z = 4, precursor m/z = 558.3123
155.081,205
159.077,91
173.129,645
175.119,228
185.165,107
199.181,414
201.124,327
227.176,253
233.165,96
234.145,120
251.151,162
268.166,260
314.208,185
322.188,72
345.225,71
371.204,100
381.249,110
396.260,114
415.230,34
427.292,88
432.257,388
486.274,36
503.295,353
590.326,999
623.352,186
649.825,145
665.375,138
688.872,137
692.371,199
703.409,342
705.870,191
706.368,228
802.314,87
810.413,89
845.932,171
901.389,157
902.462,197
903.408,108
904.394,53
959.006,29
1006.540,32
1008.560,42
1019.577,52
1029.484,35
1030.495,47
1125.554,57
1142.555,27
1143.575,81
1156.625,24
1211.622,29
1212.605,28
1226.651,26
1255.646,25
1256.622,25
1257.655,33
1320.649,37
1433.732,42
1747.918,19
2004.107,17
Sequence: TVLLLADQMISRIEYIHSK
Probability correct: 99%
Formula: C100H168N26O29S; Error: +0.4 ppm; Intensity explained: 24%; Cleavages seen: 9 of 18; Precursor neutral mass: 2229.220 Da; Residues the ladder does not order: T1-V2, D7-Q8, I10-I16, S18-K19
What each peak is:
y2	234.145
y3	371.204
y10²⁺	623.352
y11²⁺	688.872
y13²⁺	810.413
y14²⁺	845.932
b2	201.124
b3	314.208
b4	427.292
a2	173.129
Likely co-fragmented peptide: SDMMSHLVKIPGIIISASAVR (4+), giving y1 175.119, y3 345.225, y4 432.257, y5 503.295, y6 590.326, y7 703.409, b8 901.389, b9 1029.484

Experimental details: Sample source (organism): Mus musculus. Sample details: material: nuclear extract; extract: GFP-trap immunoprecipitate. Digested with trypsin. How were the spectra acquired? On Q Exactive HF-X, using HCD.